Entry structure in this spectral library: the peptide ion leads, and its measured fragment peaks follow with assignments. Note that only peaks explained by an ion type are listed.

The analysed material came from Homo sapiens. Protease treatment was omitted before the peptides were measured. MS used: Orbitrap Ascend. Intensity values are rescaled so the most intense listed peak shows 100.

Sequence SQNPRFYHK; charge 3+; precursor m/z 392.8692
110.071 66 imm. H
129.102 65 y1-H2O
130.086 38 y1-NH3
136.076 10 imm. Y
147.113 28 y1
198.087 5 b2-H2O
199.072 9 b2-NH3
216.098 30 b2
266.161 15 y2-H2O
284.172 14 y2
368.204 7 internal-NPR
515.273 6 internal-NPRF
564.294 9 internal-PRFY
594.305 7 y4
701.353 27 internal-PRFYH
847.458 75 y6
865.433 9 a7
893.429 5 b7
961.502 100 y7
1072.535 96 y8-NH3
1089.560 15 y8
Confidence: 0.99